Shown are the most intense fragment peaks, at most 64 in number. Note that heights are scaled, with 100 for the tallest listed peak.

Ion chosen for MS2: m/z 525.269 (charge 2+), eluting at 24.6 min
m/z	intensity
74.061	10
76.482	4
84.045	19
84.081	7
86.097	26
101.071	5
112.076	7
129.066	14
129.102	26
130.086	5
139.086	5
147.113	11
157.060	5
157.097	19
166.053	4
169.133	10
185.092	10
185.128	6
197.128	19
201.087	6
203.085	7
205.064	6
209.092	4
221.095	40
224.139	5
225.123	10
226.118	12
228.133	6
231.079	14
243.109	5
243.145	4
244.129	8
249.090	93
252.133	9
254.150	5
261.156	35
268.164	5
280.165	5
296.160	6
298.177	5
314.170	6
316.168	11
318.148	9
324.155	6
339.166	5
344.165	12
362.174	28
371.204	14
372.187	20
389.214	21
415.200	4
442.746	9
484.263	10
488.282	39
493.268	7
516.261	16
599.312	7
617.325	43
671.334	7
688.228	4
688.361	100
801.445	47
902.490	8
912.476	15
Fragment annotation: 147.113 y1 +K, 261.156 y2 +N, 389.214 y3 +Q, 488.282 y4 +V, 617.325 y5 +E, 688.361 y6 +A, 801.445 y7 +L, 902.490 y8 +T, 249.090 b2 +M(ox)T, 362.174 b3 +L, 129.102 y1-H2O, 130.086 y1-NH3, 243.145 y2-H2O, 244.129 y2-NH3, 371.204 y3-H2O, 372.187 y3-NH3, 599.312 y5-H2O, 671.334 y6-NH3, 442.746 y8-H2O++, 185.092 b2-CH4SO, 231.079 b2-H2O, 298.177 b3-CH4SO, 344.165 b3-H2O, 415.200 b4-H2O, 221.095 a2, 493.268 precursor-CH4SO++, 516.261 precursor-H2O++, 185.128 internal LA, 201.087 internal AE, 228.133 internal VQ, 243.109 internal QN, 296.160 internal LAE-H2O, 314.170 internal LAE, 74.061 Imm-T, 84.045 Imm-E-H2O, 84.081 Imm-K-NH3, 86.097 Imm-L/I, 101.071 Imm-Q
Ranking:
1) M(ox)TLAEVQNK (confidence 0.99)
Mods: oxidation on M1; Explained intensity: 77%; Bond coverage: 8 of 8; Source protein: Neprilysin (MME, E1BPL8); Location: 303-311; Species: Bos taurus; Residues the ladder does not order: none

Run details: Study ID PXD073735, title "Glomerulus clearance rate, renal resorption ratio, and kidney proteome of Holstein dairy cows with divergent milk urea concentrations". Organism: Bos taurus. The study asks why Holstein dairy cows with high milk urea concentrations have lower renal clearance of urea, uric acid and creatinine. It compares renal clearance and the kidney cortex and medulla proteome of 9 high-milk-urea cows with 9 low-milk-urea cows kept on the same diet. Recorded for this sample: strain: German Holstein; material: kidney cortex and medulla; medium: total mixed ration, 15% crude protein. Digestion of the proteins employed trypsin. MS/MS acquired on Q Exactive HF.